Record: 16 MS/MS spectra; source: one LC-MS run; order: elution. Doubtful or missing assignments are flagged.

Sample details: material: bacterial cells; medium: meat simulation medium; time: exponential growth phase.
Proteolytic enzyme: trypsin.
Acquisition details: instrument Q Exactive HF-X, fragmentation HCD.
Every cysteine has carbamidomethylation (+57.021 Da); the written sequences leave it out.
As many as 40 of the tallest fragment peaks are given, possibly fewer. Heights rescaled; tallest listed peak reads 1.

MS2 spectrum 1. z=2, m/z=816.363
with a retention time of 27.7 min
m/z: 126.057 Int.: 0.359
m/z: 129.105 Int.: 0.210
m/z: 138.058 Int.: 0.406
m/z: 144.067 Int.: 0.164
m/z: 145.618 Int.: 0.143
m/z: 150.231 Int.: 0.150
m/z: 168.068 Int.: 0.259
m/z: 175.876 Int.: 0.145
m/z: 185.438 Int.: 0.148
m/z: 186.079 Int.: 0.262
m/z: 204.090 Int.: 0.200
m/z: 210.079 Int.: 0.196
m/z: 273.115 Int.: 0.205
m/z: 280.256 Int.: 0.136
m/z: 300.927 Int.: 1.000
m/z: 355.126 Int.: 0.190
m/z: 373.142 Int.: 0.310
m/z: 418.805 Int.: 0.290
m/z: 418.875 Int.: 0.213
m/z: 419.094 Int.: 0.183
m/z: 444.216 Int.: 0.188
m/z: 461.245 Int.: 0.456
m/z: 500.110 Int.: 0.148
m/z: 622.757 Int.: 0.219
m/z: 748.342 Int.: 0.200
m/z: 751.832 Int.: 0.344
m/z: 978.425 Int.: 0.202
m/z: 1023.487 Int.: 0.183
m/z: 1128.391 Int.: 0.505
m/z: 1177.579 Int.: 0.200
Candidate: none found

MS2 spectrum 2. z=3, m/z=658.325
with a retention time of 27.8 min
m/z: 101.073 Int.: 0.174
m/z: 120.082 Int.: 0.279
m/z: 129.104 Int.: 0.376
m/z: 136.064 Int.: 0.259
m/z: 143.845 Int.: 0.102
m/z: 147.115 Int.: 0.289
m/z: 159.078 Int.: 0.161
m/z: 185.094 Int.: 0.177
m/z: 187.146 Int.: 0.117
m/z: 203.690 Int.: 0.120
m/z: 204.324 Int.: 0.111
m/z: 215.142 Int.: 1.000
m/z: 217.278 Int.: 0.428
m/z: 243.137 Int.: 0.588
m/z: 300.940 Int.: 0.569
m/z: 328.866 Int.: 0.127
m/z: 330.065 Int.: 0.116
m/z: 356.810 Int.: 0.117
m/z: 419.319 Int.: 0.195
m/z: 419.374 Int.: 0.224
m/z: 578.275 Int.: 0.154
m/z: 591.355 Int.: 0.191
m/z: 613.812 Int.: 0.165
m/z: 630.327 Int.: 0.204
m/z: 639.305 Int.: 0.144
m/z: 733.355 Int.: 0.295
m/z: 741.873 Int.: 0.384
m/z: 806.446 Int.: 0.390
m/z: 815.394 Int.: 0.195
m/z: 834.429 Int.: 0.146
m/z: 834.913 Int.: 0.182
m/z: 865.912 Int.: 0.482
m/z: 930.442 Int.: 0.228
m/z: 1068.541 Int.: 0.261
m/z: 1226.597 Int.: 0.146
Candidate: IETM[Oxidation]QQGTDFSQQSTKK - very strong, 99%
Elemental formula: C81H133N23O32S; Theoretical neutral mass: 1971.9208 Da
Ion assignments: 215.14 is a2; 243.14 is b2; 865.91 is y15²⁺; 806.45 is y7; 741.87 is y13²⁺; 129.10 is y1-H2O; 733.36 is y13-NH3²⁺; 147.12 is y1; 120.08 is imm F; 1068.54 is y9; 930.44 is y16²⁺; 815.39 is y14²⁺; 591.36 is y5; 101.07 is imm Q; 613.81 is y11²⁺; 159.08 is internal GT; 1226.60 is y11

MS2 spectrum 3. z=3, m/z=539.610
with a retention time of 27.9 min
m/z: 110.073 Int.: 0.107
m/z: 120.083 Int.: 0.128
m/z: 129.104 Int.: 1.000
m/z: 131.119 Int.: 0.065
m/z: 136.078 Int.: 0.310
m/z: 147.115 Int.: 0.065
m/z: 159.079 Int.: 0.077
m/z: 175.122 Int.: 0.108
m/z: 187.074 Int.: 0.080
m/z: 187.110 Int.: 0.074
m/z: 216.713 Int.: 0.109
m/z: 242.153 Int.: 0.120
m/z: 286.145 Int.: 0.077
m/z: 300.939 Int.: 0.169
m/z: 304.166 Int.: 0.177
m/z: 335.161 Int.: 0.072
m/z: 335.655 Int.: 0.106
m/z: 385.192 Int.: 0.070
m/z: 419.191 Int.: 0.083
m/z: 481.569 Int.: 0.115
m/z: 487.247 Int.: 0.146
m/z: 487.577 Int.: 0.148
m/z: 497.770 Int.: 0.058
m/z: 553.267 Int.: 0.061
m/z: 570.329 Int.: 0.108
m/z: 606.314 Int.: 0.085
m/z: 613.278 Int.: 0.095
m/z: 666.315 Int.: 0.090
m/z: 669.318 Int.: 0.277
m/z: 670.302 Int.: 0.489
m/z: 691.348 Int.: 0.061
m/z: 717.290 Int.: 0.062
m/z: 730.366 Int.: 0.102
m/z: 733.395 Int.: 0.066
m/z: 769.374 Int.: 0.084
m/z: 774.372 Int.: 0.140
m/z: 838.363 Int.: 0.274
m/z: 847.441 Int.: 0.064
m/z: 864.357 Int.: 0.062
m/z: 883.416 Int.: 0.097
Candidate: no confident match

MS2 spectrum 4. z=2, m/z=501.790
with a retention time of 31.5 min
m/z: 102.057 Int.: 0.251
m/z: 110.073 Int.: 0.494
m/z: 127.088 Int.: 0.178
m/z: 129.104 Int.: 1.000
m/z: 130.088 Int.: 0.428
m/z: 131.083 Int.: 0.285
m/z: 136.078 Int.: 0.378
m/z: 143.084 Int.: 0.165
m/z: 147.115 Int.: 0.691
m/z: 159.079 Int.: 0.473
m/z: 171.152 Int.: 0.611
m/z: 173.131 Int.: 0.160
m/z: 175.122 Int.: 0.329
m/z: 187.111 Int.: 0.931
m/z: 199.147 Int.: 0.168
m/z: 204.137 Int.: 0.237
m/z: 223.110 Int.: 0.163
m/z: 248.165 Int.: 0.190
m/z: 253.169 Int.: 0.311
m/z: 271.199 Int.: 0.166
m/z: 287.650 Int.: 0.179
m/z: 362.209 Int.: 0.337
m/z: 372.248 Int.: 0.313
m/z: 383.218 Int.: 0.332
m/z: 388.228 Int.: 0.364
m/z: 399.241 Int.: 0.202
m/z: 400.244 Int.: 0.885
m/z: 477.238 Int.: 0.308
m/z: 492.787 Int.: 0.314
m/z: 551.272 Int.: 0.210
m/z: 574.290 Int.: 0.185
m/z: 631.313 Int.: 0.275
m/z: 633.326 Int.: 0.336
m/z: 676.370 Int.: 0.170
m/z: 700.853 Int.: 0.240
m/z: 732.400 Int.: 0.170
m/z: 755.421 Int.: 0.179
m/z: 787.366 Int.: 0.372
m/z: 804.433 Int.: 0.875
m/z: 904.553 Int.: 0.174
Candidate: VVGAGTETIR - very weak, 35% or another sequence or form - moderate, 65%
Ion assignments: 804.43 is y8; 171.15 is a2; 175.12 is y1; 492.79 is parent-H2O²⁺; 676.37 is y6; 199.15 is b2

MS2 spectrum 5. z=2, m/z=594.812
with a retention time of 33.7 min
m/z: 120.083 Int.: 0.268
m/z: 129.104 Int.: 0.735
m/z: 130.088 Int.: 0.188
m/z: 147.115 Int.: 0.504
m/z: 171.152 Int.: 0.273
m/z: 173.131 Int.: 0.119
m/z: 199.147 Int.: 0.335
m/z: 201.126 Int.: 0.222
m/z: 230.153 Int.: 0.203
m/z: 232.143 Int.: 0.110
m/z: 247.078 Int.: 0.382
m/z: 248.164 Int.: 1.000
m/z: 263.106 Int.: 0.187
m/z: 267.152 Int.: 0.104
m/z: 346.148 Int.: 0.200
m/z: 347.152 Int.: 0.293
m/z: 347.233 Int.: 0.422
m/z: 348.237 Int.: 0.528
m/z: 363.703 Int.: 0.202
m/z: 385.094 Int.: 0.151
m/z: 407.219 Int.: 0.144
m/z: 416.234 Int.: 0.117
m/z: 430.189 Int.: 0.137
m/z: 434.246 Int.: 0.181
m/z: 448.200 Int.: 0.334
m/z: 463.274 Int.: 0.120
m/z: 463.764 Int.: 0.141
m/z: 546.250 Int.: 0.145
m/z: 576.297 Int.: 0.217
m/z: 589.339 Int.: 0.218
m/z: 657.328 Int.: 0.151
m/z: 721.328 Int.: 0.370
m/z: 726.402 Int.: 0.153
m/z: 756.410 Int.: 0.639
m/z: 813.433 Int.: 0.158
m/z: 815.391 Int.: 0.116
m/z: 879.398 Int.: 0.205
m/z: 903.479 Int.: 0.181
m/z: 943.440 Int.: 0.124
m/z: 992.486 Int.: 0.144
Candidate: unassigned

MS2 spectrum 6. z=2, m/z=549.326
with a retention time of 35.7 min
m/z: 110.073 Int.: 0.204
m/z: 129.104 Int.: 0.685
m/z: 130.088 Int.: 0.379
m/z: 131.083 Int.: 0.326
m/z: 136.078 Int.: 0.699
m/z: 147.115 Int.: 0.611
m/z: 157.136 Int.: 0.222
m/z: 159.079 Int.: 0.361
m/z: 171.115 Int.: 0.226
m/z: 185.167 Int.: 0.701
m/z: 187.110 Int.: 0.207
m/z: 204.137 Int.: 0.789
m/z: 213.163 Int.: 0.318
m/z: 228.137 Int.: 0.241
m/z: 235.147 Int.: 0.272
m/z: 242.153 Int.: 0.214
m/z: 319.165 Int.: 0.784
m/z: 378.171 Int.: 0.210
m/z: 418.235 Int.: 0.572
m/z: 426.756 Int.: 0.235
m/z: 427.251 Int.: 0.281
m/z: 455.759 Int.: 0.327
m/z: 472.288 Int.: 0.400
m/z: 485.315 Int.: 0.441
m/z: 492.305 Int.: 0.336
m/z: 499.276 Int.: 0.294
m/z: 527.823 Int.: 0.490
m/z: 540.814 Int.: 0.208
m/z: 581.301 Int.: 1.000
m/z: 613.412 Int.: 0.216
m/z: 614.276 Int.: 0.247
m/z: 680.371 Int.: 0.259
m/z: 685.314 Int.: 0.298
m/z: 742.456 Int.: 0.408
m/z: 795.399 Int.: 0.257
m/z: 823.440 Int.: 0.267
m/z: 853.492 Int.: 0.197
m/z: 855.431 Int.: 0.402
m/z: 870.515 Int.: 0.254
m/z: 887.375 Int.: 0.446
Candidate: unassigned

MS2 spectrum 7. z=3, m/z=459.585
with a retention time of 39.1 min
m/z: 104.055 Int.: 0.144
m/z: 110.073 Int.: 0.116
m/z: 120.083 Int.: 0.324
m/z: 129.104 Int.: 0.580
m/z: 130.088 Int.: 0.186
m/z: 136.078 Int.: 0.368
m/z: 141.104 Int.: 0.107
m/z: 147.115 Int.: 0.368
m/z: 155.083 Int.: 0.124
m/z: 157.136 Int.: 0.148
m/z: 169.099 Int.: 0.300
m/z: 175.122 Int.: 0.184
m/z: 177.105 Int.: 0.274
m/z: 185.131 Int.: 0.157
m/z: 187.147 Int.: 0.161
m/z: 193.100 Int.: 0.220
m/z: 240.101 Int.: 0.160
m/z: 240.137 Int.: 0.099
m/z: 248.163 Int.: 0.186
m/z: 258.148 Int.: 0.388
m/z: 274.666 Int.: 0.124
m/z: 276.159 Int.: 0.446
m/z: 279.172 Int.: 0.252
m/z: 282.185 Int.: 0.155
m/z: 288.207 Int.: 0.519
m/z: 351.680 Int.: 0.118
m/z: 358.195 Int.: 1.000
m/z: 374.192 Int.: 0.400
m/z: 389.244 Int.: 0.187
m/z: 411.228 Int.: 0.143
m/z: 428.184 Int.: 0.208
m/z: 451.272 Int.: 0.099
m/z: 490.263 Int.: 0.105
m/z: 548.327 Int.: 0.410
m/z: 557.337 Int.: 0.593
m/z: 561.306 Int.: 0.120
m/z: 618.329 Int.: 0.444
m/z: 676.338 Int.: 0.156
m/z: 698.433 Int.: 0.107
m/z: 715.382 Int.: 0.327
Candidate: unknown

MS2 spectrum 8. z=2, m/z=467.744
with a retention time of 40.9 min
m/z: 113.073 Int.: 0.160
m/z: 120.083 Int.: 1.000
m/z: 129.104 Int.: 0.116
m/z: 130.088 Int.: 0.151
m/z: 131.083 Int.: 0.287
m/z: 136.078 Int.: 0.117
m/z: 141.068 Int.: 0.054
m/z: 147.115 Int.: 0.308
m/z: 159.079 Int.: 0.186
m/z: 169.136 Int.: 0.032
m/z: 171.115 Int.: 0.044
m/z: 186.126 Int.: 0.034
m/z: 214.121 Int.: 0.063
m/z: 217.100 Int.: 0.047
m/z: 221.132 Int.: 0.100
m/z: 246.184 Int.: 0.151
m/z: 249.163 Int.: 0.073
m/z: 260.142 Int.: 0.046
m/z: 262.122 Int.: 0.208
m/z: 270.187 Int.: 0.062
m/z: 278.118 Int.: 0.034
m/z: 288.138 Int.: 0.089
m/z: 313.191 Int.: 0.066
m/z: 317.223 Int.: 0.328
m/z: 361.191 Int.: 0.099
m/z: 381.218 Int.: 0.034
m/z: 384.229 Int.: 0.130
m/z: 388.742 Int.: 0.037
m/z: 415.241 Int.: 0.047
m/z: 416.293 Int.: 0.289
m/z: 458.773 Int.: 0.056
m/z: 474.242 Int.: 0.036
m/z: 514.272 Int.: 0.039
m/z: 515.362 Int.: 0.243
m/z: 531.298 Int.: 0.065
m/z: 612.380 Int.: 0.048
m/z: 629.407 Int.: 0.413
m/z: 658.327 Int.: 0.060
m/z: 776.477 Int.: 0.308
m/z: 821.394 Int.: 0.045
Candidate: LYNYFSK - weak, 55% or another sequence or form - weak, 45%
Ion assignments: 120.08 is imm F; 147.12 is y1; 130.09 is y1-NH3; 136.08 is imm Y; 249.16 is a2; 658.33 is y5; 821.39 is y6; 381.22 is y3

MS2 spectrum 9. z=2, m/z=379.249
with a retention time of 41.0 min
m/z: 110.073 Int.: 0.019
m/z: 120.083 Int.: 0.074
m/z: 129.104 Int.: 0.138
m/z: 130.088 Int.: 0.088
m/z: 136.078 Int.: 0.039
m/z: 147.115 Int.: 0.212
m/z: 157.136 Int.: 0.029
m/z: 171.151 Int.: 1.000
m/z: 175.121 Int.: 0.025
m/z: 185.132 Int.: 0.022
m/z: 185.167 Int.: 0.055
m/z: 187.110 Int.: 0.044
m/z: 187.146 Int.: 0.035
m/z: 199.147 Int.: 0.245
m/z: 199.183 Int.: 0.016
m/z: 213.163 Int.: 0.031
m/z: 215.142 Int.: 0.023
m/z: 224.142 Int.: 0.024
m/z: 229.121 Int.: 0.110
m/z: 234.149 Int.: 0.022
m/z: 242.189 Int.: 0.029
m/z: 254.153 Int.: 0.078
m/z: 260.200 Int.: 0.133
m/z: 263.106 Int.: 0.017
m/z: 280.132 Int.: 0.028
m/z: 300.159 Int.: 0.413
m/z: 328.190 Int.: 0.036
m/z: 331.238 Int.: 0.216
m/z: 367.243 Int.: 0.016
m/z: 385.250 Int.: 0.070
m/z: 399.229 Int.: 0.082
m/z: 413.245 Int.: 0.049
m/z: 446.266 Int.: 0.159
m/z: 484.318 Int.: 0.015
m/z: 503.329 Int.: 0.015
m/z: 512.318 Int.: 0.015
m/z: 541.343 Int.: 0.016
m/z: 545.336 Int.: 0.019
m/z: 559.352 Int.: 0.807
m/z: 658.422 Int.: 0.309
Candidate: VVLDALK - very strong, 98%
Elemental formula: C35H64N8O10; Theoretical neutral mass: 756.4745 Da
Ion assignments: 171.15 is a2; 559.35 is y5; 300.16 is internal LDA; 658.42 is y6; 199.15 is b2; 331.24 is y3; 147.12 is y1; 446.27 is y4; 129.10 is y1-H2O; 260.20 is y2; 229.12 is internal LD; 130.09 is y1-NH3; 399.23 is internal VLDA; 185.17 is internal VL-CO; 413.25 is internal LDAL; 328.19 is internal VLD; 213.16 is internal VL; 157.14 is internal AL-CO; 242.19 is y2-H2O; 185.13 is internal AL; 541.34 is y5-H2O

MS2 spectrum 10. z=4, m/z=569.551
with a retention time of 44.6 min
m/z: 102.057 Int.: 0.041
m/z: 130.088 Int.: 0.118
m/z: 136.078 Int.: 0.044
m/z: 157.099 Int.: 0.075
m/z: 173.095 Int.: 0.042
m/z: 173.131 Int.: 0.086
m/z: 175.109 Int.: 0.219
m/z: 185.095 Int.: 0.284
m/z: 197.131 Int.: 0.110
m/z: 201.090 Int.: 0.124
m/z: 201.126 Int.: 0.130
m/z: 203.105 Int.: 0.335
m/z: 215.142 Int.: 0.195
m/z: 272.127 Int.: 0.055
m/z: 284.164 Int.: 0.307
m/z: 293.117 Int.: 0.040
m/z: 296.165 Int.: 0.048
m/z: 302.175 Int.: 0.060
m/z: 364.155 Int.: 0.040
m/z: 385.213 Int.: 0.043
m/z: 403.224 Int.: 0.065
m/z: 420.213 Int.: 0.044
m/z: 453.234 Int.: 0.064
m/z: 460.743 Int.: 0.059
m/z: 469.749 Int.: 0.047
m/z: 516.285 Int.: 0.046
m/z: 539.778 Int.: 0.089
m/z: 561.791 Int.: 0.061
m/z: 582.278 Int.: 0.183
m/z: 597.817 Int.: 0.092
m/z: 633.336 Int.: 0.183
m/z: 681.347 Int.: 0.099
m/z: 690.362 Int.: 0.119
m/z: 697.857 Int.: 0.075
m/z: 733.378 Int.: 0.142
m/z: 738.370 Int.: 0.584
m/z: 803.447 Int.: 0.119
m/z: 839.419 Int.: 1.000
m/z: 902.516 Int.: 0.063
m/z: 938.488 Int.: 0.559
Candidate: unassigned

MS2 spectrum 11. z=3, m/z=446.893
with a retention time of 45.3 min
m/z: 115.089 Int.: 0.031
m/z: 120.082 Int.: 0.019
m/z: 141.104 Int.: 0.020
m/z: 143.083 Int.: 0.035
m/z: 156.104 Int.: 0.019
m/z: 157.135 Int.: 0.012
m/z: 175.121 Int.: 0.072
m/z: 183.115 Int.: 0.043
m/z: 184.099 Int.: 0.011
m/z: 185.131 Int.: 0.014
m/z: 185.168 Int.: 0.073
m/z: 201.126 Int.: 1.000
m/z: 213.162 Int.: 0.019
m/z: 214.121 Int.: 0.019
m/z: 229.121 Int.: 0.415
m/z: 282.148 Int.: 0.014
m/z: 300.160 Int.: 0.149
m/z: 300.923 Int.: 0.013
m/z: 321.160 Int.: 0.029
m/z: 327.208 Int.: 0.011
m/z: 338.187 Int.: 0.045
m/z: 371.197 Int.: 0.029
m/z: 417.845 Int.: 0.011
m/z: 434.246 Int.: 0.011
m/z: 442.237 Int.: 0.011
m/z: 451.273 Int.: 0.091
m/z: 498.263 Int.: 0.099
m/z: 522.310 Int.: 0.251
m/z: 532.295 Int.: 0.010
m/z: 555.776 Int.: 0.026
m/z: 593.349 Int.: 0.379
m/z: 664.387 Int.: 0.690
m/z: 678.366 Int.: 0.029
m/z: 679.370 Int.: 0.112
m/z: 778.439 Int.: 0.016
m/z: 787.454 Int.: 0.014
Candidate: unidentified

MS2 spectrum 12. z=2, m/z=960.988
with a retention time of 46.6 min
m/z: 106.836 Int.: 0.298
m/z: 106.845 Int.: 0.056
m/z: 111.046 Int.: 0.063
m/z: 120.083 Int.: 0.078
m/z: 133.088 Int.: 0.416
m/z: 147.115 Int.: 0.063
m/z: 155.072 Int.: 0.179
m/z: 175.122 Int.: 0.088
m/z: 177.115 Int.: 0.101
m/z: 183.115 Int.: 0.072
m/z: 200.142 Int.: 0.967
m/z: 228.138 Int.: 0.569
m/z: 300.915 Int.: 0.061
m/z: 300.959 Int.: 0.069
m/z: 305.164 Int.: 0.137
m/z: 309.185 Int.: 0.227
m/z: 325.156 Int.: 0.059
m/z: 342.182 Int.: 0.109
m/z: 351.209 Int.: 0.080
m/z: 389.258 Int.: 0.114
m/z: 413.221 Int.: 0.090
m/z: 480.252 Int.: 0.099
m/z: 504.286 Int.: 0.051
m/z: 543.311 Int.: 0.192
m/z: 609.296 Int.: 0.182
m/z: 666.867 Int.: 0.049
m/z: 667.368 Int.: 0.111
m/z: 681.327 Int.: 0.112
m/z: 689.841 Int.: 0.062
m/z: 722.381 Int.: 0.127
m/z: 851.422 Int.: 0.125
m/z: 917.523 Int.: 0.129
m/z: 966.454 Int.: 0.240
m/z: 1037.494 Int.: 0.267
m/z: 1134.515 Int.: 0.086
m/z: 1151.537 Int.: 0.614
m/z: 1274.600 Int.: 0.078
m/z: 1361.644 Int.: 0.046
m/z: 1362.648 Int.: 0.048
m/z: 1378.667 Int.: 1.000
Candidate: unidentified

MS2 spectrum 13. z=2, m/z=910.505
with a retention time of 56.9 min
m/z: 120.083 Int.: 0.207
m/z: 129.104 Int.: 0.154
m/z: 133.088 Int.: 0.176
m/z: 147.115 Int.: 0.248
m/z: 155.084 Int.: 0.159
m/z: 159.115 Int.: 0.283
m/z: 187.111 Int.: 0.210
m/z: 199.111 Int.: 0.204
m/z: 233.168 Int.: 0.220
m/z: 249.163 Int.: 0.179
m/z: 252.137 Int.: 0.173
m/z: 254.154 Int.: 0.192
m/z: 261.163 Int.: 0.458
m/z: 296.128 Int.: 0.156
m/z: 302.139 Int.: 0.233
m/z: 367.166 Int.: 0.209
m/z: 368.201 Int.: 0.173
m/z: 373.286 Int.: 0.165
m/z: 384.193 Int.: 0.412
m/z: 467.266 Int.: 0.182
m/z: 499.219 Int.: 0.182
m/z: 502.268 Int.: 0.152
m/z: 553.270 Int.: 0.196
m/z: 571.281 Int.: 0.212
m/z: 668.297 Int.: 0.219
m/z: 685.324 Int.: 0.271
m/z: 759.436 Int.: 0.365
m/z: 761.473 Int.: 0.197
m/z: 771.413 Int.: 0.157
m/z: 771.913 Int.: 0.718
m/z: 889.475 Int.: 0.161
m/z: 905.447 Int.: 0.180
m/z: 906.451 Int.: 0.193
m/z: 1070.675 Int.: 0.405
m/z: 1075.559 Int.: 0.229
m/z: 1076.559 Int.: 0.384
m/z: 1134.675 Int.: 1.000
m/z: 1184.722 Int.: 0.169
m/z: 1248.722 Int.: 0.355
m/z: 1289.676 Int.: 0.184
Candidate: SVDPTANPYLAM[Oxidation]AVLLK with an M+1 precursor - strong, 90%
Elemental formula: C82H135N19O25S; Theoretical neutral mass: 1817.9597 Da
Ion assignments: 1134.68 is y10; 384.19 is internal PTAN; 1070.68 is y10-CH4SO; 759.44 is y14²⁺; 1248.72 is y11; 159.12 is a2; 685.32 is b7; 147.12 is y1; 302.14 is b3; 668.30 is b7-NH3; 571.28 is b6; 187.11 is b2; 761.47 is y7; 553.27 is b6-H2O; 1184.72 is y11-CH4SO; 373.29 is y3; 129.10 is y1-H2O

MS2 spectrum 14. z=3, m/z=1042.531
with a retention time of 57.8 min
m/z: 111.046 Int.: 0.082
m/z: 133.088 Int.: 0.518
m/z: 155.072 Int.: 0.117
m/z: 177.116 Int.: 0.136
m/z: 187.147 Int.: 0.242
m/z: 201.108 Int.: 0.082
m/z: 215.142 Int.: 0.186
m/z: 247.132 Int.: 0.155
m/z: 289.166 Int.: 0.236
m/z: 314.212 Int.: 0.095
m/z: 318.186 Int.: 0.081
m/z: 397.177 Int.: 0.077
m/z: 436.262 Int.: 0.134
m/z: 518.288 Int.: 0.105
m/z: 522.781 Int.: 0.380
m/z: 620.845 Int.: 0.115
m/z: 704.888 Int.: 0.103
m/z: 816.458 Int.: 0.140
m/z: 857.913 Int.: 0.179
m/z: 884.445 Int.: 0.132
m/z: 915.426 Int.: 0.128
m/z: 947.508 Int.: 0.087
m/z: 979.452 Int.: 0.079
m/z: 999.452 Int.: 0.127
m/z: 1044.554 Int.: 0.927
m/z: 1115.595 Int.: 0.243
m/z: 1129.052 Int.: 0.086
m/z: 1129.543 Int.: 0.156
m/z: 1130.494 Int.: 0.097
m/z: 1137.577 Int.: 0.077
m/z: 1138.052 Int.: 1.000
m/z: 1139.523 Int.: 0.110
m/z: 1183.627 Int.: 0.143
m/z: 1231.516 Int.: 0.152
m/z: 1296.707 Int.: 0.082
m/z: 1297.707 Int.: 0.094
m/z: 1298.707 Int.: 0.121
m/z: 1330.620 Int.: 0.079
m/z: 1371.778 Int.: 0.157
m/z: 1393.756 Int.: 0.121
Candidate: not identified

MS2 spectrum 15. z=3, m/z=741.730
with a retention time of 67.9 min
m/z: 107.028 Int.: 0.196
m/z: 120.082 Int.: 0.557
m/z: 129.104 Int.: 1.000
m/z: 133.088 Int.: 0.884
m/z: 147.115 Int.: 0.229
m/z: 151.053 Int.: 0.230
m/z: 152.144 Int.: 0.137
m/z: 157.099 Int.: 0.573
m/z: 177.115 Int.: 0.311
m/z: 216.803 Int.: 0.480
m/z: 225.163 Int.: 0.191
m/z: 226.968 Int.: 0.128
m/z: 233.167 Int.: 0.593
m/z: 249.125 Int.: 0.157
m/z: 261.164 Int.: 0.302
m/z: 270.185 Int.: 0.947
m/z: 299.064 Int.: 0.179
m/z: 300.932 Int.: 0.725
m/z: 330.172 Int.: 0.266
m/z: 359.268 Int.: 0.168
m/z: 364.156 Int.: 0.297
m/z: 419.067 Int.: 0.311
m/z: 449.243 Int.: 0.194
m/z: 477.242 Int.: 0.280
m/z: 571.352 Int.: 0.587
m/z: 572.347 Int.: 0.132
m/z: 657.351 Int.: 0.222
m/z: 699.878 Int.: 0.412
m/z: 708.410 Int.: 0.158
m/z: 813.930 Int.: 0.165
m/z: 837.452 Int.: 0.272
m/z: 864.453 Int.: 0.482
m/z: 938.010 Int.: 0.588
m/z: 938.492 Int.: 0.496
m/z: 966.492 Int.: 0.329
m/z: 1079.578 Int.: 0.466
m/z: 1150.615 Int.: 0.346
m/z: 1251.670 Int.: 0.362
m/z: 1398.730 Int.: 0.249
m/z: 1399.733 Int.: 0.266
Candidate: unassigned

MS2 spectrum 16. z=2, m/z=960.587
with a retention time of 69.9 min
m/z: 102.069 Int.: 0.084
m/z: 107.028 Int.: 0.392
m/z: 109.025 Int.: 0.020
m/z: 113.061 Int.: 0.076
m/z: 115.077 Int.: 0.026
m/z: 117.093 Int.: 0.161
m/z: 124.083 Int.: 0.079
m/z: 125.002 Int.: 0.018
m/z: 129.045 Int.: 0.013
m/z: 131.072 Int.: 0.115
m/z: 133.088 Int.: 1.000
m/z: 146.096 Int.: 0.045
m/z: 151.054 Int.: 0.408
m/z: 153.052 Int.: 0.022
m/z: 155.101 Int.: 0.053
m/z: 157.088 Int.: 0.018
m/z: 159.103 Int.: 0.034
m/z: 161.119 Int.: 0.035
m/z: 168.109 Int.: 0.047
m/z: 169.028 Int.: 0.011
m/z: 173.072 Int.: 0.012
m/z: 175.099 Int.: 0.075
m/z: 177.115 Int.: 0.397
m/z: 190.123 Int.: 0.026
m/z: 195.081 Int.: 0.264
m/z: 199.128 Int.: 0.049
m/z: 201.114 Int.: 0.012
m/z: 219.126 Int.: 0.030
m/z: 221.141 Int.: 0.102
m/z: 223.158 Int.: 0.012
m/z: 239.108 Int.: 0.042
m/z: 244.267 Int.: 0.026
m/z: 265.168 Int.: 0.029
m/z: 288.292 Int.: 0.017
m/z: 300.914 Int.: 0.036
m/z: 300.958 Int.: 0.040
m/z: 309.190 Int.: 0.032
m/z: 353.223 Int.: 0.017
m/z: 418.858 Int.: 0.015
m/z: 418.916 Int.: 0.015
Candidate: unassigned